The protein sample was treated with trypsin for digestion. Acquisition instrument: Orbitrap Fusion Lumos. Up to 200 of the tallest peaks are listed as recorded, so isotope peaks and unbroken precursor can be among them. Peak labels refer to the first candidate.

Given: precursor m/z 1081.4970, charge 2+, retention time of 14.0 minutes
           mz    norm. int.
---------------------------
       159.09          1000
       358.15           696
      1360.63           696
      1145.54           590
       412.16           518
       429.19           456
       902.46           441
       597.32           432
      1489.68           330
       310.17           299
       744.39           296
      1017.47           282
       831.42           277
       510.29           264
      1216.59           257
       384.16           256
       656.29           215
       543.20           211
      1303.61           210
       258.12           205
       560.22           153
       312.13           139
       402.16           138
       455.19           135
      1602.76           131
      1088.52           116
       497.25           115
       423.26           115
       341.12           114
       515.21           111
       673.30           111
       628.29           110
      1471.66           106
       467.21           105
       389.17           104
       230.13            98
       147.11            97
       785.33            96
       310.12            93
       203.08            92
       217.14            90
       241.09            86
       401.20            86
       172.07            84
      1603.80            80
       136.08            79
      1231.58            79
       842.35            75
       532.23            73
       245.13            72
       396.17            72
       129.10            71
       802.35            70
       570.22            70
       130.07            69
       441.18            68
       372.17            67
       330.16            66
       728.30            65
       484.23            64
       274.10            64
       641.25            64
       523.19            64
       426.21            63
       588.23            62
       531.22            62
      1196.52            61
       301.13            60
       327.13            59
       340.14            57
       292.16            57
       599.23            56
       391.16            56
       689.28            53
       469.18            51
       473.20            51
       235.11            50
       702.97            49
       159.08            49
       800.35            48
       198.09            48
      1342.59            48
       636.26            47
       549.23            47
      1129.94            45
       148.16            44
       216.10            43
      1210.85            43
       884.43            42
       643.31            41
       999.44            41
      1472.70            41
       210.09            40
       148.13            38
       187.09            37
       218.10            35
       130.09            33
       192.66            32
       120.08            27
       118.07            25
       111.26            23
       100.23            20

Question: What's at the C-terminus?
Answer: That is lysine (K).

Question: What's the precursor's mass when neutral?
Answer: It is 2160.979 Da, since (m/z − 1.00728) × 2 gives that value.

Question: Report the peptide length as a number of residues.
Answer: Residue count: 21.

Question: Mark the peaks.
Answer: 147.11 y1 +K, 310.17 y2 +Y, 423.26 y3 +L, 510.29 y4 +S, 597.32 y5 +S, 744.39 y6 +F, 831.42 y7 +S, 902.46 y8 +A, 1017.47 y9 +D, 1088.52 y10 +A, 1145.54 y11 +G, 1216.59 y12 +A, 1303.61 y13 +S, 1360.63 y14 +G, 1489.68 y15 +E, 1602.76 y16 +L, 172.07 b2 +GN, 358.15 b3 +W, 429.19 b4 +A, 560.22 b5 +M, 673.30 b6 +L, 802.35 b7 +E, 129.10 y1-H2O, 130.09 y1-NH3, 292.16 y2-H2O, 1471.66 y15-H2O, 340.14 b3-H2O, 341.12 b3-NH3, 412.16 b4-NH3, 543.20 b5-NH3, 656.29 b6-NH3, 785.33 b7-NH3, 842.35 b8-NH3, 999.44 b10-H2O, 330.16 a3, 532.23 a5, 159.08 internal SA, 198.09 internal GSA-H2O, 203.08 internal AM, 216.10 internal GSA, 217.14 internal ML-CO, 230.13 internal WA-CO, 235.11 internal SF, 245.13 internal ML, 258.12 internal WA, 274.10 internal EGS, 301.13 internal NW, 372.17 internal NWA, 120.08 immonium F, 136.08 immonium Y, 159.09 immonium W

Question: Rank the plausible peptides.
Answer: GNWAMLEGSAGADASFSSLYK (0.98)

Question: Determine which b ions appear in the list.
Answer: b2, b3, b4, b5, b6 and b7.

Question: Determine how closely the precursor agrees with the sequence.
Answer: The error is +0.4 ppm relative to the theoretical m/z of 1081.4966.

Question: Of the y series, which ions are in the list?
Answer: y1, y2, y3, y4, y5, y6, y7, y8, y9, y10, y11, y12, y13, y14, y15 and y16.